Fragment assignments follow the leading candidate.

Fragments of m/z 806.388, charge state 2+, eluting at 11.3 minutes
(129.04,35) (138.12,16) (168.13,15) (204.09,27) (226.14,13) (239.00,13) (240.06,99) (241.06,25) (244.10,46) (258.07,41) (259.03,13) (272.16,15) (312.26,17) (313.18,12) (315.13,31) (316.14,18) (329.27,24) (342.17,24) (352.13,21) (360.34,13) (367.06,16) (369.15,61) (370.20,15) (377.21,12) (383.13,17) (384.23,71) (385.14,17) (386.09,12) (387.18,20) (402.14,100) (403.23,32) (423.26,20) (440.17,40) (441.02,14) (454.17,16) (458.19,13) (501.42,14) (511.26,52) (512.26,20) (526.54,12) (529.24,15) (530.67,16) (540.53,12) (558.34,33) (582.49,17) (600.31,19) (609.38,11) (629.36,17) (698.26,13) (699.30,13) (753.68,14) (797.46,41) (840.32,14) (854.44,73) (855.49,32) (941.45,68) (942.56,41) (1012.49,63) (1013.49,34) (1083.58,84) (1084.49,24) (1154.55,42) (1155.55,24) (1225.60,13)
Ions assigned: y2 at 244.10, y3 at 315.13, y6 at 558.34, y7 at 629.36, y10 at 854.44, y11 at 941.45, y12 at 1012.49, y13 at 1083.58, y14 at 1154.55, y15 at 1225.60, b2 at 258.07, b3 at 387.18, b4 at 458.19, b5 at 529.24, b6 at 600.31, y1-H2O at 129.04, y2-H2O at 226.14, b2-H2O at 240.06, b3-H2O at 369.15, b4-H2O at 440.17, b5-H2O at 511.26, b4-H2O M+1 at 441.02, y10 M+1 at 855.49, y11 M+1 at 942.56, y12 M+1 at 1013.49, y13 M+1 at 1084.49, y14 M+1 at 1155.55
Possible identities:
1. EQEAAAASGPAAGGEAPK (very strong)
Modifications: none | Molecular formula: C66H106N20O27 | Calculated mass: 1610.7536 Da | Backbone bonds with an ion: 11 of 17 | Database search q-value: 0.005 | Protein: Brain abundant membrane attached signal protein 1 (BASP1, A0A8D0PSH7) | Location: 108-125 | Protein's organism: Sus scrofa

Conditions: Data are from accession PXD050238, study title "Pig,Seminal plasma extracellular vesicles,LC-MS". The analysed material came from Sus scrofa domesticus. Sample details: strain: Yorkshire; material: seminal plasma extracellular vesicles; extract: ultracentrifugation-isolated vesicles, urea lysis, FASP trypsin digest. Proteins were subjected to digestion with trypsin. Setup: Orbitrap Fusion, HCD. Low-resolution MS/MS; allow 0.5 m/z on fragment masses.